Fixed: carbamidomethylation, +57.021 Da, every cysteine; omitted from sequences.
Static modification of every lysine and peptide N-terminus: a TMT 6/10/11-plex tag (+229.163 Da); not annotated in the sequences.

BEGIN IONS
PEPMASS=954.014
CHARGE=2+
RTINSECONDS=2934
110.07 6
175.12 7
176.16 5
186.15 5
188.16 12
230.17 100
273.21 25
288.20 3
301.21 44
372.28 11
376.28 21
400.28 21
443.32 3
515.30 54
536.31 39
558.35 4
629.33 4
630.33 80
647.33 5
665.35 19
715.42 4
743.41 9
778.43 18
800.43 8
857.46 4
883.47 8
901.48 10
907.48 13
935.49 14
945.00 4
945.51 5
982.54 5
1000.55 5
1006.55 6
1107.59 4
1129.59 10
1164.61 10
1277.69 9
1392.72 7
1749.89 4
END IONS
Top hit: AVN(+0.98)DLGTVEIECK (high, 99%)
Theoretical neutral mass: 1906.0123 Da
Matched intensity: 89%
Bonds covered: 12 of 12
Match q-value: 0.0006
Observed mass: 1906.013 Da
Order taken from the database: none
Ions assigned: 376.28: y1; 536.31: y2; 665.35: y3; 778.43: y4; 907.48: y5; 1006.55: y6; 1107.59: y7; 1164.61: y8; 1277.69: y9; 1392.72: y10; 301.21: b1; 400.28: b2; 515.30: b3; 630.33: b4; 743.41: b5; 800.43: b6; 901.48: b7; 1000.55: b8; 1129.59: b9; 647.33: y3-H2O; 883.47: b7-H2O; 982.54: b8-H2O; 273.21: a1; 372.28: a2; 715.42: a5; 945.00: parent-H2O 2+; 945.51: parent-NH3 2+; 230.17: tag ion

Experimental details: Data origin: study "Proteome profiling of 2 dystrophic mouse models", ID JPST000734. Origin (species): Mus musculus. The peptides come from proteins digested with trypsin. Instrument: Q Exactive, HCD.